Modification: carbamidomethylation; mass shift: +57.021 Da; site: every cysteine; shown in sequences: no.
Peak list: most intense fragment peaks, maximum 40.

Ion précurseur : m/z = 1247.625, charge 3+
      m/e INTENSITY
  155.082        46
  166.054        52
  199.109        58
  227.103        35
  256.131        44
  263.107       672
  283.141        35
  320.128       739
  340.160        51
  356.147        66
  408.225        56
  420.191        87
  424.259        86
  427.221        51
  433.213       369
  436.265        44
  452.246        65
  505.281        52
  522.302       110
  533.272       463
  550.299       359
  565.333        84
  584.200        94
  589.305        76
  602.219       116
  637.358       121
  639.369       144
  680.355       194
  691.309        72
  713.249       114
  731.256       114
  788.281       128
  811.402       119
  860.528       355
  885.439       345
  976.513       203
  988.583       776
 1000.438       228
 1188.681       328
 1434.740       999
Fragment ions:
166.054: y1 +M[Oxidation]
263.107: y2 +P
320.128: y3 +G
433.213: y4 +L
589.305: y6 +GV
155.082: b2 +GP
340.160: b4 +AN
550.299: b6 +PL
976.513: b10
1434.740: b14
199.109: y2-CH4SO
256.131: y3-CH4SO
420.191: b5-NH3
533.272: b6-NH3
522.302: a6
227.103: int PE
283.141: int PAN
356.147: int PEE
424.259: int PVVQ
427.221: int LPDT
565.333: int PKPEI
602.219: int PEEMD
637.358: int PLPDTI
639.369: int PDTIIV
731.256: int PEEMDE
Putative IDs:
  GPANPLPDTIIVMDPKPEIPVVQPEEMDEGVLGPM[Oxidation] - 0.90
Mods: oxidation on M35
Calculated mass: 3739.8399 Da
Neutral mass: 3739.853 Da
Stretches of unproven order: G1-P2, A3-N4, P5-L6, P7-I10, I11-D14, P15-E29, G30-V31

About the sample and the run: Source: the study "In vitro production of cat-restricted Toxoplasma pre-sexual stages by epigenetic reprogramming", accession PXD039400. The study's record names Homo sapiens and Toxoplasma gondii RH. Experimental condition: strain: RH AP2XII-1 mAID / AP2XI-2 mAID; material: infected human foreskin fibroblast cells; genotype: AP2XII-1 and AP2XI-2 conditional double knockdown (auxin-inducible degron); treatment: indole-3-acetic acid (AP2 depletion); time: 48 h; medium: DMEM with 10% fetal bovine serum. Proteins were digested with trypsin. Instrument of acquisition: Q Exactive HF.